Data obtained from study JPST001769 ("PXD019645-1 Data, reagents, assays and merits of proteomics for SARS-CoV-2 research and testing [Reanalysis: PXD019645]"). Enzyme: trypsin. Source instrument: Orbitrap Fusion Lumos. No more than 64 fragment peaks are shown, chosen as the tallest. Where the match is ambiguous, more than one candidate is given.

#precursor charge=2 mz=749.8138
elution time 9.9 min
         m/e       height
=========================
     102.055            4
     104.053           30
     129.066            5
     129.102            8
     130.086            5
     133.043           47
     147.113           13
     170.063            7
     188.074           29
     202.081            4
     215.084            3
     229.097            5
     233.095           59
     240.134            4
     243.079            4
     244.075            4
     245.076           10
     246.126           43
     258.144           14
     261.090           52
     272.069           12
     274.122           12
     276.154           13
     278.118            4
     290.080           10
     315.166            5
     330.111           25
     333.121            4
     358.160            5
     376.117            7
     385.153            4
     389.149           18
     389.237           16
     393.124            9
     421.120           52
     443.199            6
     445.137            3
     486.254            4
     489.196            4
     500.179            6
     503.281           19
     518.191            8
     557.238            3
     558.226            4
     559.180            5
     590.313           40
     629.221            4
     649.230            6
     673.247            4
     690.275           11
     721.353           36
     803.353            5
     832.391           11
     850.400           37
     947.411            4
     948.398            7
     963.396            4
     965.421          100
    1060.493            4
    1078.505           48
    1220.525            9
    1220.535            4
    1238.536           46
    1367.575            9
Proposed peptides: {"MEC[Carbamidomethyl]LDEMSNLEK": "99%"}
Elemental formula: C59H99N15O24S3; Calculated monoisotopic mass: 1497.6150 Da; Explained intensity: 85%; Cleavages seen: 11 of 11
Labelled peaks: 147.11 = y1+; 276.15 = y2+; 389.24 = y3+; 503.28 = y4+; 590.31 = y5+; 721.35 = y6+; 850.40 = y7+; 965.42 = y8+; 1078.51 = y9+; 1238.54 = y10+; 1367.58 = y11+; 261.09 = b2+; 421.12 = b3+; 649.23 = b5+; 129.10 = y1-H2O+; 130.09 = y1-NH3+; 258.14 = y2-H2O+; 486.25 = y4-NH3+; 832.39 = y7-H2O+; 947.41 = y8-H2O+; 948.40 = y8-NH3+; 1060.49 = y9-H2O+; 1220.53 = y10-H2O+; 243.08 = b2-H2O+; 233.10 = a2+; 393.12 = a3+; 202.08 = int SN; 245.08 = int DE; 246.13 = int C[Carbamidomethyl]L-CO; 272.07 = int EC[Carbamidomethyl]-H2O; 274.12 = int C[Carbamidomethyl]L; 290.08 = int EC[Carbamidomethyl]; 315.17 = int SNL; 333.12 = int MSN; 358.16 = int LDE; 376.12 = int DEM; 389.15 = int C[Carbamidomethyl]LD; 518.19 = int EC[Carbamidomethyl]LD; 102.06 = imm. E; 104.05 = imm. M; 133.04 = imm. C(cam)